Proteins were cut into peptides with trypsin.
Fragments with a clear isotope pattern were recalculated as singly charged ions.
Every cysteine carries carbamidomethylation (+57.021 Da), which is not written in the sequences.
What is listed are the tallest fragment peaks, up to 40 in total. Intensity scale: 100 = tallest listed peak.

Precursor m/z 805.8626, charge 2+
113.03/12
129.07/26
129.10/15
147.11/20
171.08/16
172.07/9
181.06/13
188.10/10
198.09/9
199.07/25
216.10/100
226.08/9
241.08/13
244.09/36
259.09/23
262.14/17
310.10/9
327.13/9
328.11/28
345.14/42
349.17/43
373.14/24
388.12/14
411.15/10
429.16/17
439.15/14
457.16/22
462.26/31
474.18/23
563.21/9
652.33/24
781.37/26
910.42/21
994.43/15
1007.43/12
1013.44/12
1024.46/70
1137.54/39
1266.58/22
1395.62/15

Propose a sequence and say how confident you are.
TNEEINEEW(kyn)LSDK - highly likely

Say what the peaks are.
216.10 (b2), 1024.46 (y8), 349.17 (y3), 345.14 (b3), 1137.54 (y9), 244.09 (internal NE), 462.26 (y4), 328.11 (b3-NH3), 781.37 (y6), 199.07 (b2-NH3), 373.14 (internal NEE), 652.33 (y5), 474.18 (b4), 259.09 (internal EE), 1266.58 (y10), 457.16 (b4-NH3), 910.42 (y7), 147.11 (y1), 262.14 (y2), 1395.62 (y11), 129.10 (y1-H2O), 241.08 (internal EE-H2O), 1007.43 (y8-NH3), 188.10 (a2), 563.21 (internal NEEW(kyn)), 226.08 (internal NE-H2O), 198.09 (b2-H2O), 327.13 (b3-H2O)